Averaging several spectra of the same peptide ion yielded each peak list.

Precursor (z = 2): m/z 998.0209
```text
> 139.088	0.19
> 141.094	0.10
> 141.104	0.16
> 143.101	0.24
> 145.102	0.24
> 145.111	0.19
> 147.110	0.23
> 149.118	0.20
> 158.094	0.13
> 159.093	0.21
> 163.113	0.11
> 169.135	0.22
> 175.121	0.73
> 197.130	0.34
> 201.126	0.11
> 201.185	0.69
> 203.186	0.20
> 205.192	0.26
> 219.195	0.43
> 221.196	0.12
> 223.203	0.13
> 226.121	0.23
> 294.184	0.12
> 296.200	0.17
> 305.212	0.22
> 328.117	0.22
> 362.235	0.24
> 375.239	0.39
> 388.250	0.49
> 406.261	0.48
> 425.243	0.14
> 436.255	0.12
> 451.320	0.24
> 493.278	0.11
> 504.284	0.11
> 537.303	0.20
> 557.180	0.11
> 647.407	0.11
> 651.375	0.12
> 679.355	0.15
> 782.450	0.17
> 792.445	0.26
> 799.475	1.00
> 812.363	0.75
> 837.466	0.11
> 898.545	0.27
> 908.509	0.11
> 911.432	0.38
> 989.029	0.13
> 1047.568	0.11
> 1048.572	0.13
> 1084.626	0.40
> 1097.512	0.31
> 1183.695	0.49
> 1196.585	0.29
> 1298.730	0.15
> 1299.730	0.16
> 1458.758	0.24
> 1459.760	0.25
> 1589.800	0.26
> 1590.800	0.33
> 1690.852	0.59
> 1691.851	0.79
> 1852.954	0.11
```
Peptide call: [iTRAQ8plex]-TMC[Carbamidomethyl]DVWVPVVESLR - very high
PTMs: an iTRAQ 8-plex tag on the N-terminus and carbamidomethylation on C3
Calculated monoisotopic mass: 1994.0272 Da
Cleavages seen: 10 of 13
Protein: PEP-dependent dihydroxyacetone kinase, ADP-binding subunit DhaL (dhaL, P76014)
Residues: 129-142
Taxon: Escherichia coli
Residues the ladder does not order: P8-V10, S12-L13
Assignments: y7 at 799.475, b4 at 812.363, y1 at 175.121, y10 at 1183.695, b1 at 406.261, y9 at 1084.626, y3 at 375.239, b5 at 911.432, int VP at 197.130, y13 13C at 1590.800, b6 at 1097.512, b7 at 1196.585, y8 at 898.545, y13 at 1589.800, y12 13C at 1459.760, y12 at 1458.758, int VP-CO at 169.135, whole tag at 305.212, imm(W) at 159.093, b2 at 537.303, y7-NH3 at 782.450, int VPV at 296.200, y11 13C at 1299.730, y11 at 1298.730, int PVVE at 425.243, precursor-H2O(2+) at 989.029, y1-NH3 at 158.094, int SL at 201.126, y4 at 504.284

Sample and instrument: Origin (species): Escherichia coli. Fragmentation by HCD.